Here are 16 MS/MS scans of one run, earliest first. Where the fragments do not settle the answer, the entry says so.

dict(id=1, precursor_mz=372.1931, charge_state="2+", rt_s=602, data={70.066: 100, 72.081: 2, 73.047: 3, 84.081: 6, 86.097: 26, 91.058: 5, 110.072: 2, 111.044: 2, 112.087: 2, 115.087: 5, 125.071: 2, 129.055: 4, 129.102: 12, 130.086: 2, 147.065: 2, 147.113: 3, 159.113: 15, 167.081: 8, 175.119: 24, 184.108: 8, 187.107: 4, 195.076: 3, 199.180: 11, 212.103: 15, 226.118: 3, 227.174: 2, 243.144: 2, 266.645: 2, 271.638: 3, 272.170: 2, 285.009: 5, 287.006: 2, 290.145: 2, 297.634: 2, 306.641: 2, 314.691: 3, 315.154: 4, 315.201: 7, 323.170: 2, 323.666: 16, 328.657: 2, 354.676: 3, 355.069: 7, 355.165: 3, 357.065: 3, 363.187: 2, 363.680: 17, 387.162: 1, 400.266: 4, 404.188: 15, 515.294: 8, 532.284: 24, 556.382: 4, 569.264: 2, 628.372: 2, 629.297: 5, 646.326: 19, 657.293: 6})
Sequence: none found
Observed mass: 742.372 Da

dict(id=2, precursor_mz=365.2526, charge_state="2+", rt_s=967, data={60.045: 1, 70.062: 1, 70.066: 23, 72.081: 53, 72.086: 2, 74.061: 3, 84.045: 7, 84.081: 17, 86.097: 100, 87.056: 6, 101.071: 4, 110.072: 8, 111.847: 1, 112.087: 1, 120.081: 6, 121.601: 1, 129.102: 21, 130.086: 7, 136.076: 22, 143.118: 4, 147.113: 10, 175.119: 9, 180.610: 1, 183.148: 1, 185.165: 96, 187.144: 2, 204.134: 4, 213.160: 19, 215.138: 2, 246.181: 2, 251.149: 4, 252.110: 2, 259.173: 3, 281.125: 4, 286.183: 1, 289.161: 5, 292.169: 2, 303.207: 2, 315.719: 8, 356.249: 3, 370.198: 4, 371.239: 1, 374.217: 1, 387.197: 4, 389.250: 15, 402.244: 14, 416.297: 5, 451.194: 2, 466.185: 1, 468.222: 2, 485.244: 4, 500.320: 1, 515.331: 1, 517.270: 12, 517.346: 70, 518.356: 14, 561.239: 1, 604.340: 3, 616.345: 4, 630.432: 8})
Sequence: LVKGKGK [doubtful, 30%]; alternatively something unlisted [leaning, 70%]
Observed mass: 728.491 Da
Fragment assignments: 72.081 [V immonium], 84.081 [K-17 immonium], 86.097 [L/I immonium], 129.102 [y1-18], 130.086 [y1-17], 147.113 [y1], 185.165 [a2], 204.134 [y2], 213.160 [b2], 259.173 [y5(2+)], 356.249 [parent-18(2+)], 371.239 [y4-18], 389.250 [y4], 500.320 [y5-17], 517.346 [y5]

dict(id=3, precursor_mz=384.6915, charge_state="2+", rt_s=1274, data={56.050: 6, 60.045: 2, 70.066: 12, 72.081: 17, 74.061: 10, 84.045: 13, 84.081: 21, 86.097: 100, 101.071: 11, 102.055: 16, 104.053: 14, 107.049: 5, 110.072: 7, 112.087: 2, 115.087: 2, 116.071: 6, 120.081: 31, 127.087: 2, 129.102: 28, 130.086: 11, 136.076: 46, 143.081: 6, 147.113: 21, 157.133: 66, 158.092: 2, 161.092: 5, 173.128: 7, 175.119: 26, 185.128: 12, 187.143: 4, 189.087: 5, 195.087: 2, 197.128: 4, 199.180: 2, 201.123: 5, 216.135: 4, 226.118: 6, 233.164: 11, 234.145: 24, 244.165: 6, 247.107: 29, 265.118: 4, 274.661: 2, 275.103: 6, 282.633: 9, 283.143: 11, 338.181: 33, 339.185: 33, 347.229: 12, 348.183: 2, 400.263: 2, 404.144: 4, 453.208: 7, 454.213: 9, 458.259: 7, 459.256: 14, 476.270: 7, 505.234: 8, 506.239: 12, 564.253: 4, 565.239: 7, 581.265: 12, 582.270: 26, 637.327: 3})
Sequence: no confident match
Observed mass: 767.368 Da

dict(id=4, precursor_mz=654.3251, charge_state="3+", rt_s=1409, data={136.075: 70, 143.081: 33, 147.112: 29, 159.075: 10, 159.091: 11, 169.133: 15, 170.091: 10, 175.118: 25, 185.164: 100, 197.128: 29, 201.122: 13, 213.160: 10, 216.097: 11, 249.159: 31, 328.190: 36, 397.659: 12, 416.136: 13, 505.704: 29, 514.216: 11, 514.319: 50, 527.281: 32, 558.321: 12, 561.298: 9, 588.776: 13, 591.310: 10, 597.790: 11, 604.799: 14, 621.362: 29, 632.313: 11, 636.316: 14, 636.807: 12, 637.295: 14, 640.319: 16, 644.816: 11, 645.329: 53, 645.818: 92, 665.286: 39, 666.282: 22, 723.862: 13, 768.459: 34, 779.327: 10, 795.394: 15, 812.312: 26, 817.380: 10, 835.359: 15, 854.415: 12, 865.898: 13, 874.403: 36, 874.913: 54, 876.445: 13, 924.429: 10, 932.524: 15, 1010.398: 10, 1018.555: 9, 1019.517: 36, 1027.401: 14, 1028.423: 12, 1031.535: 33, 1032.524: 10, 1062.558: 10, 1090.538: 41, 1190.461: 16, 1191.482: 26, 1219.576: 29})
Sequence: none found
Observed mass: 1959.953 Da

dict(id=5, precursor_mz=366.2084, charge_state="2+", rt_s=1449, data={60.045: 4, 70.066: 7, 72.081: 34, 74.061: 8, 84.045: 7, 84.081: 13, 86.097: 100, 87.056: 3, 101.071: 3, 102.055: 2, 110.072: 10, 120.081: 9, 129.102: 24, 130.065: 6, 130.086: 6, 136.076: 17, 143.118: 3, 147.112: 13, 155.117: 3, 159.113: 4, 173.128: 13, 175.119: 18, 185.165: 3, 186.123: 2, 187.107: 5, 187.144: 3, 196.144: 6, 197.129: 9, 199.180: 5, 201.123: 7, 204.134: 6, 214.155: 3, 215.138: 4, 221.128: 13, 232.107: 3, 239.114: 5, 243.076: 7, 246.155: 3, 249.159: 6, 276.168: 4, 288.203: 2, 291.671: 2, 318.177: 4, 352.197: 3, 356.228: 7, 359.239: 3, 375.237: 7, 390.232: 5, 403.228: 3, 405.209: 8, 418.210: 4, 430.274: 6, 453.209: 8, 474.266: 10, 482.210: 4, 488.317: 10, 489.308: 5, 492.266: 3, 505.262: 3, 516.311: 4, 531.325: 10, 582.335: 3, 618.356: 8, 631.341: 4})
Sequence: none found
Observed mass: 730.402 Da

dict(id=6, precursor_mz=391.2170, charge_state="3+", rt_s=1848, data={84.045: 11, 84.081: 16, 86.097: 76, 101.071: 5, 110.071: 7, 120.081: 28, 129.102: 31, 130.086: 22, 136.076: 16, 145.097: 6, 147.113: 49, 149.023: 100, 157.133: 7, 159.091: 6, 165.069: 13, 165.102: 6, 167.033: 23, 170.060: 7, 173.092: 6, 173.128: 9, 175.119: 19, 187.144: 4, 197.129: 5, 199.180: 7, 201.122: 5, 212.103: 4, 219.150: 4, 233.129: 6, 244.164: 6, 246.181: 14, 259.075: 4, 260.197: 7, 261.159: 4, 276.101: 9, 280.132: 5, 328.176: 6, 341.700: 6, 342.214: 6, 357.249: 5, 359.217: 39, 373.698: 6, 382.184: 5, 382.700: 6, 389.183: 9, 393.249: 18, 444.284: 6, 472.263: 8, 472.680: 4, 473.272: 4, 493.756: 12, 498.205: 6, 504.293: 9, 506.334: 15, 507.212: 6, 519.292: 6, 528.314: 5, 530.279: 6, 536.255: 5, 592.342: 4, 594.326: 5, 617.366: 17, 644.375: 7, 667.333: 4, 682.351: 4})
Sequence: not identified
Observed mass: 1170.629 Da

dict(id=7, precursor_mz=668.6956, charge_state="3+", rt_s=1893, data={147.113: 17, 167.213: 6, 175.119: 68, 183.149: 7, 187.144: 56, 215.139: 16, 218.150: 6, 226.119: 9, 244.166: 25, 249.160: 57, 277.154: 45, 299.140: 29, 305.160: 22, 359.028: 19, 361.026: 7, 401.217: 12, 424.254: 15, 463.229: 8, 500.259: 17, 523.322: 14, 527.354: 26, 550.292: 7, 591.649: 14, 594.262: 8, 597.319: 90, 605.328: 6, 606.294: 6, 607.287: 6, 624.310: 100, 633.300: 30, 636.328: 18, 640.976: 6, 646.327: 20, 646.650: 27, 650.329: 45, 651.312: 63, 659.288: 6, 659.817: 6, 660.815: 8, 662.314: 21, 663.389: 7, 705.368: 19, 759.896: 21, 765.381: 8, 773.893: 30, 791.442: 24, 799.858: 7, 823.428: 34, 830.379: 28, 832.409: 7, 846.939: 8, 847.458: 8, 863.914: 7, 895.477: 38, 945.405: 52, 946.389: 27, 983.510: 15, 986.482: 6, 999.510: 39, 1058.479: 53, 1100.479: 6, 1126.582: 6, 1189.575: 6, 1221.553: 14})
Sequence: TLPPIQNIQPQQHQHPK [leaning, 75%]; alternatively something unlisted [doubtful, 25%]
Observed mass: 2003.065 Da
Fragment assignments: 147.113 [y1], 187.144 [a2], 215.139 [b2], 244.166 [y2], 500.259 [y8(2+)], 597.319 [y15(3+)], 895.477 [y15(2+)], 999.510 [y8]

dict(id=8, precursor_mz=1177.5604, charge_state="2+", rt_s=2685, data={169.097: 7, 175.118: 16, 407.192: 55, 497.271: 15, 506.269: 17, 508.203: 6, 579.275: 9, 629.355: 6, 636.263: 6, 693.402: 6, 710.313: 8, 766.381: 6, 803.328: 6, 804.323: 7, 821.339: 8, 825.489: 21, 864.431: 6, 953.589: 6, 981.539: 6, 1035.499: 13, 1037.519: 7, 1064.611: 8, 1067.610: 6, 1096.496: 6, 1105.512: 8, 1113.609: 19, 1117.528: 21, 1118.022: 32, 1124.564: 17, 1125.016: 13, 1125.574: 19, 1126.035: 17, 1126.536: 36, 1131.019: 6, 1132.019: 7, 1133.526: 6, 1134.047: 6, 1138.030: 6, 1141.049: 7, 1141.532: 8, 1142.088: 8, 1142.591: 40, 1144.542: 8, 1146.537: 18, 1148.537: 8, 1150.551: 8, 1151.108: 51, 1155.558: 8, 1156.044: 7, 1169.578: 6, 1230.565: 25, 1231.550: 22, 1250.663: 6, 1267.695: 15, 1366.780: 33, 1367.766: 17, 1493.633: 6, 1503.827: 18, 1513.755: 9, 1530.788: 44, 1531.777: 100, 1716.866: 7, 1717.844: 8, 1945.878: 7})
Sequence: no reliable match
Observed mass: 2353.106 Da

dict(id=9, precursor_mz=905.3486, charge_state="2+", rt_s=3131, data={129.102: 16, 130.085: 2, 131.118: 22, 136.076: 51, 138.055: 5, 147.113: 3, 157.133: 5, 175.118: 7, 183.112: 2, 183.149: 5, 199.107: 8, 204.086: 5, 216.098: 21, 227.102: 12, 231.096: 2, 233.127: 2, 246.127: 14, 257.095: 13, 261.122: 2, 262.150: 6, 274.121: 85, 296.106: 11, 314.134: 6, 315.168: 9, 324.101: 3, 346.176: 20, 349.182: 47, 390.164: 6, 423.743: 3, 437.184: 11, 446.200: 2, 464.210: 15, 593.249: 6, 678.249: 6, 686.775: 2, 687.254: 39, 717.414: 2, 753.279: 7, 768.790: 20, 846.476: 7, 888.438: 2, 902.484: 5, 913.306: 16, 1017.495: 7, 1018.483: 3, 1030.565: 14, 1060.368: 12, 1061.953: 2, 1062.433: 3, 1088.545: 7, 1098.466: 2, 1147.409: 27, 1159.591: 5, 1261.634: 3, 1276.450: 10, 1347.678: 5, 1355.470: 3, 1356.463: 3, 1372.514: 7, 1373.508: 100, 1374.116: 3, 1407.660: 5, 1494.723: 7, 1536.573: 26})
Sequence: unknown
Observed mass: 1808.683 Da

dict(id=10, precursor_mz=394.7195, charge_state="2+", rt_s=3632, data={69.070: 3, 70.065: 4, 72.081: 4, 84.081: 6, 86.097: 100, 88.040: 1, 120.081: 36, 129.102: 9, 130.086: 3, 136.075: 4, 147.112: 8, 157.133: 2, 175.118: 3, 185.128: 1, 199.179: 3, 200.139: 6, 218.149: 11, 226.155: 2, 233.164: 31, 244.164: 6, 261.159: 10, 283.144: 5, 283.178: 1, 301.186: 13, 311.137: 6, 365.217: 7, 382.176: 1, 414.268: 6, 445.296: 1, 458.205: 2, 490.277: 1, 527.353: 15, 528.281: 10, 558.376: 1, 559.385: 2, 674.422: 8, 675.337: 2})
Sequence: unknown
Observed mass: 787.424 Da

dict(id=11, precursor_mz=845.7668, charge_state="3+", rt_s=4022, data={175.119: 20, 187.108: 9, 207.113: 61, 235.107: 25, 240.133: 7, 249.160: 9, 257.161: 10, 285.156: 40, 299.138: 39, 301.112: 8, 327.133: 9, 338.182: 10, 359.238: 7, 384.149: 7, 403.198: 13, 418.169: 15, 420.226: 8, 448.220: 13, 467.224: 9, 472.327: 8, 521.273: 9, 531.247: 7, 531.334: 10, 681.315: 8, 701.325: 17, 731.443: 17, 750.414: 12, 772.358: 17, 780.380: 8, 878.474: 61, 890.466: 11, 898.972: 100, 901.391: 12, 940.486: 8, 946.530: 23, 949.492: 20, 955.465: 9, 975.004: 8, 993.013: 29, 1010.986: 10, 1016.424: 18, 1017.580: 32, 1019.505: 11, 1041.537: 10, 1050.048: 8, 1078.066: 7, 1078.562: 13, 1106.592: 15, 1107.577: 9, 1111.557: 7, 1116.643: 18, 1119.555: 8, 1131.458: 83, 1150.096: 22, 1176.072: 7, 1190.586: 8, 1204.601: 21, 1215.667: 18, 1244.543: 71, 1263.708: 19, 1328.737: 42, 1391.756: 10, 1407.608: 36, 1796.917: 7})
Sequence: unknown
Observed mass: 2534.279 Da
Some peaks fit a peptide that may have been co-isolated: GNLYIDDEASFEYR, charge 2, m/z 846.38; its peaks: 175.119 [y1], 285.156 [b3], 338.182 [y2], 448.220 [b4], 467.224 [y3], 701.325 [y5], 772.358 [y6], 1131.458 [y9], 1244.543 [y10], 1407.608 [y11]

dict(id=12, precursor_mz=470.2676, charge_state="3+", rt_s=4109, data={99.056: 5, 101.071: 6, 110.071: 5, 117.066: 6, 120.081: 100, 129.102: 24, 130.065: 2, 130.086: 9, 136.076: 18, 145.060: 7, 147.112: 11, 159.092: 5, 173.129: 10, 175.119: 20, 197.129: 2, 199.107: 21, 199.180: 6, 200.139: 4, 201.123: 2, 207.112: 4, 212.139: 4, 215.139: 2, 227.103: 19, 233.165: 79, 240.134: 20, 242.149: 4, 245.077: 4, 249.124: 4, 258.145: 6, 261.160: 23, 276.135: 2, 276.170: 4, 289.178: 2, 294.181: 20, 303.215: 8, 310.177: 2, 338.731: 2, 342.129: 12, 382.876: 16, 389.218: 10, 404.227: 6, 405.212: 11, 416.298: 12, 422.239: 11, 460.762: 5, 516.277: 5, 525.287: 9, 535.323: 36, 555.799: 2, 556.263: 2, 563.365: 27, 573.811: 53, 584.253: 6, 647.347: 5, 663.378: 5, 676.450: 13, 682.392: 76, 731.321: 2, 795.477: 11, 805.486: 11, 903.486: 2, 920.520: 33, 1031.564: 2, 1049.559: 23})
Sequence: unknown
Observed mass: 1407.781 Da
Some peaks fit a peptide that may have been co-isolated: IFPEDEIFLKR, charge 3, m/z 469.59; its peaks: 175.119 [y1], 261.160 [b2], 303.215 [y2], 416.298 [y3], 563.365 [y4], 676.450 [y5], 731.321 [b6], 920.520 [y7], 1049.559 [y8]

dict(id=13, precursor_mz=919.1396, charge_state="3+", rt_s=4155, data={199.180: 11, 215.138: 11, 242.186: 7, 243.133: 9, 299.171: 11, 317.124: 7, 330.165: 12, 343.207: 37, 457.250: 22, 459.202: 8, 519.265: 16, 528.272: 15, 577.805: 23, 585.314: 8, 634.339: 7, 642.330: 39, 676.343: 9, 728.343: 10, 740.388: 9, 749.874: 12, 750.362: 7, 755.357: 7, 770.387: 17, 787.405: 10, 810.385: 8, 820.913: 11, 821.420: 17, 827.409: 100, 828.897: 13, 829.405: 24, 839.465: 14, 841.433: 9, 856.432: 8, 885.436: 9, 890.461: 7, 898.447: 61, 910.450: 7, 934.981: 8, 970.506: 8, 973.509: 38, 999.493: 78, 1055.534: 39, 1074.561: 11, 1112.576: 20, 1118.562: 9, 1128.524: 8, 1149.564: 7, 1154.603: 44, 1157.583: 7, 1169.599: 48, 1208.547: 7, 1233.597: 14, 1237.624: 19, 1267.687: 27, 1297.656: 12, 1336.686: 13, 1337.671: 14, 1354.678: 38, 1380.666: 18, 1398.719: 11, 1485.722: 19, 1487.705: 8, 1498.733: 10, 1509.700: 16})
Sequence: unassigned
Observed mass: 2754.397 Da

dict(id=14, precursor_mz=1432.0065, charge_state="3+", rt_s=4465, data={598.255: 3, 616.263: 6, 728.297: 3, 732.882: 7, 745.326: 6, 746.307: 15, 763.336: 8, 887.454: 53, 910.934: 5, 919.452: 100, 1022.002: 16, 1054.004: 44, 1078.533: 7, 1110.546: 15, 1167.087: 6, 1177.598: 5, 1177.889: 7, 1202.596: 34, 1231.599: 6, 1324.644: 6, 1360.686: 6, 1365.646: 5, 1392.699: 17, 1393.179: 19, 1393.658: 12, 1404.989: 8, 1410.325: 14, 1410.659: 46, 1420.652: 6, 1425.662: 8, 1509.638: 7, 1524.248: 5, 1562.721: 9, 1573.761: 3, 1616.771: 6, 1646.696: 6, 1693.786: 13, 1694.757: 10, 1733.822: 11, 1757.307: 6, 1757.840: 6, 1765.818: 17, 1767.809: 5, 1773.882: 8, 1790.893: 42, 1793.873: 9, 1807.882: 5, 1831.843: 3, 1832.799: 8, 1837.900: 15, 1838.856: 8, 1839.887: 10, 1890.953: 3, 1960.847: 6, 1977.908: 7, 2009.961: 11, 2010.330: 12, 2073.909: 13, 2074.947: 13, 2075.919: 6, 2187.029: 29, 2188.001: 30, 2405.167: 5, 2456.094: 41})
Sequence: not identified
Observed mass: 4292.998 Da

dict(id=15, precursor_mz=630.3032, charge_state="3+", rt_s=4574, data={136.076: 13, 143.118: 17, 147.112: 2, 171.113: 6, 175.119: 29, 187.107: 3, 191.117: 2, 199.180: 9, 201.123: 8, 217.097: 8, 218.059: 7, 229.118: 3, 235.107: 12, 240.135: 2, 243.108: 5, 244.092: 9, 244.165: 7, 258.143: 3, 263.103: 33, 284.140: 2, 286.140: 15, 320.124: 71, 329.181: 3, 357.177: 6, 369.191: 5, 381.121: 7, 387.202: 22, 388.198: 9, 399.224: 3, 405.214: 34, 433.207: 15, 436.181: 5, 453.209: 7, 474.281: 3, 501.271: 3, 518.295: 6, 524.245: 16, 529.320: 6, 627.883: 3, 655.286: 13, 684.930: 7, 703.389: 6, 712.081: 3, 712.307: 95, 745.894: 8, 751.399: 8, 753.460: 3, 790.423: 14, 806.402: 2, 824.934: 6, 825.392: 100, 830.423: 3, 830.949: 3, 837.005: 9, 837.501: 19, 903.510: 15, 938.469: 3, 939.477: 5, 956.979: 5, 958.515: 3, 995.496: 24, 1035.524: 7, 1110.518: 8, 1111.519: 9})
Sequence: unassigned
Observed mass: 1887.888 Da
Some peaks fit a peptide that may have been co-isolated: DAGIISGLQVMR, charge 2, m/z 630.34; its peaks: 175.119 [y1], 244.092 [b3], 357.177 [b4], 703.389 [y6], 790.423 [y7], 903.510 [y8]

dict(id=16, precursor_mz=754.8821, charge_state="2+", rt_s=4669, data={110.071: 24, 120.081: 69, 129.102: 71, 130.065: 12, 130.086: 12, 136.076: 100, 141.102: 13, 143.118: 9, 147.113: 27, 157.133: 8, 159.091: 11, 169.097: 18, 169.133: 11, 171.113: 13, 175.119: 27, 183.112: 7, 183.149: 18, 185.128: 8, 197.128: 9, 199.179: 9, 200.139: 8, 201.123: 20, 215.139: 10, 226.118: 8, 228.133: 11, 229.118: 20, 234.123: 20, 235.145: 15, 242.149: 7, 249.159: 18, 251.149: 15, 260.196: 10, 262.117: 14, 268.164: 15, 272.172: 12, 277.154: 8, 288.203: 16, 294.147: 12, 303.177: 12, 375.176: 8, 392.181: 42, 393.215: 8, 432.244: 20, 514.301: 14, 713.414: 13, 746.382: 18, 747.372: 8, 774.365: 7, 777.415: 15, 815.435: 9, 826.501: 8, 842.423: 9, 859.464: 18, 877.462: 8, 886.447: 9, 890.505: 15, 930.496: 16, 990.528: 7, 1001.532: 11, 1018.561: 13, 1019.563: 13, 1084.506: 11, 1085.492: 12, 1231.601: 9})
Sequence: unknown
Observed mass: 1507.750 Da

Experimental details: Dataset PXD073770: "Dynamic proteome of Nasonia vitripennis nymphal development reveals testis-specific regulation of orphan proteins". organism=Nasonia vitripennis. Protein digestion was performed with trypsin. Measurements were performed with Q Exactive HF as the instrument.